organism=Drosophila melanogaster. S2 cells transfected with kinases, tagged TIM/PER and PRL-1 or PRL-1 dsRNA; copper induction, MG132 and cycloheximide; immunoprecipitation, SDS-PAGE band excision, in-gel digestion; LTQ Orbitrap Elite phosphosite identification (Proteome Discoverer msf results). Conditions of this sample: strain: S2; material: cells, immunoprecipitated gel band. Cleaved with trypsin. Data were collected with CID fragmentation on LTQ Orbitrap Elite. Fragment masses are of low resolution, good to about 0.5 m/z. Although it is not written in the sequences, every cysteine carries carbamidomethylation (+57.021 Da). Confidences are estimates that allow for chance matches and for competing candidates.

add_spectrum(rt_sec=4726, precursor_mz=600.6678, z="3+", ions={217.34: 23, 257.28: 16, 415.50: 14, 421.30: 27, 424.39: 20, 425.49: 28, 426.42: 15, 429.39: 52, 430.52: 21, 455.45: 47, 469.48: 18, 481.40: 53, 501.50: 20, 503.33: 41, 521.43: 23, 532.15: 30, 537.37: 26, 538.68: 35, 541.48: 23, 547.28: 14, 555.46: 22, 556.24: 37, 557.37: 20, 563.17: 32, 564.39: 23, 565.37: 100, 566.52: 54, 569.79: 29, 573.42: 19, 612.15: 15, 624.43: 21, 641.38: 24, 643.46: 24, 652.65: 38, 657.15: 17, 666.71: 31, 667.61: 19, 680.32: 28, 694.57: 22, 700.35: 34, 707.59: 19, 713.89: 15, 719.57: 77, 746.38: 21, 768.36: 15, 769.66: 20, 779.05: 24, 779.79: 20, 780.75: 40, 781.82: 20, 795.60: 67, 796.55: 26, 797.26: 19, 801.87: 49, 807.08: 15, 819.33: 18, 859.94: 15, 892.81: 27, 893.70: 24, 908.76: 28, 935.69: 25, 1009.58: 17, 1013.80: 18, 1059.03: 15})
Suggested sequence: VVNPNALAILEEINYK
Confidence in the match: toss-up, 55%
Alternatives: nothing close
Observed mass: 1798.982 Da
Peaks accounted for:
424.39 y3
547.28 y9 2+
666.71 y5
680.32 b13-H2O 2+
746.38 b14 2+
779.79 b8
795.60 y6
796.55 y6 13C
801.87 y14 2+
892.81 b9
908.76 y7